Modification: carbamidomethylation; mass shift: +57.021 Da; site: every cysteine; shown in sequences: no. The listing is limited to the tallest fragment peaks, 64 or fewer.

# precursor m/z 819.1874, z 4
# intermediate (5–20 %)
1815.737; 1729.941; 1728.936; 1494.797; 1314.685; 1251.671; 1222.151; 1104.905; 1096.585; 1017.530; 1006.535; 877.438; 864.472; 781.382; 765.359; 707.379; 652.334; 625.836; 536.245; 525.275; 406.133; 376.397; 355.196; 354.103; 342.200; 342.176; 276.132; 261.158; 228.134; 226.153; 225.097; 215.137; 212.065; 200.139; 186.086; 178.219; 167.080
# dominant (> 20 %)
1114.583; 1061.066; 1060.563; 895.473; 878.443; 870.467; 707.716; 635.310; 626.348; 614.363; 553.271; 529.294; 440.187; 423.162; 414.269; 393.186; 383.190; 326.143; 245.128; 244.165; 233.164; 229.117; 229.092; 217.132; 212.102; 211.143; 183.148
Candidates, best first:
#1 IFPNNNLVEIPASHPIFQKPFPFPN(deam)GLPK	highly likely
Chemical formula: C158H233N37O39 | Intensity explained: 55% | Taxon: Flavobacterium johnsoniae | Measured neutral mass: 3272.720 Da
Peak identities:
- y2-H2O+, 226.153
- a2+, 233.164
- y2+, 244.165
- b2+, 261.158
- internal-PNN, 326.143
- internal-NNL, 342.176
- internal-LVE, 342.200
- internal-PN(deam)GL, 383.190
- internal-PASH, 393.186
- y4+, 414.269
- internal-PNNN, 440.187
- y5+, 529.294
- internal-PNNNL, 553.271
- internal-PIFQK, 614.363
- y6+, 626.348
- internal-PNNNLV, 652.334
- y19+++, 707.379
- y19+++ isotope, 707.716
- y15++, 864.472
- y8+, 870.467
- y9+, 1017.530
- y19++, 1060.563
- y19++ isotope, 1061.066
- y10+, 1114.583
- y22-H2O++, 1222.151
- b11+, 1251.671

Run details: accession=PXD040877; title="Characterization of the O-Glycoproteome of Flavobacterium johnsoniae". In terms of species, the sample is from Flavobacterium johnsoniae UW101. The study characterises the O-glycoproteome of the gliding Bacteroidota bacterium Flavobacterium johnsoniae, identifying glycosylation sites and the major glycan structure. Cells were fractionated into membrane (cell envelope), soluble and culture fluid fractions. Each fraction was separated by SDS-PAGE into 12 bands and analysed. Cleaved with trypsin. Spectra from Orbitrap Fusion Lumos.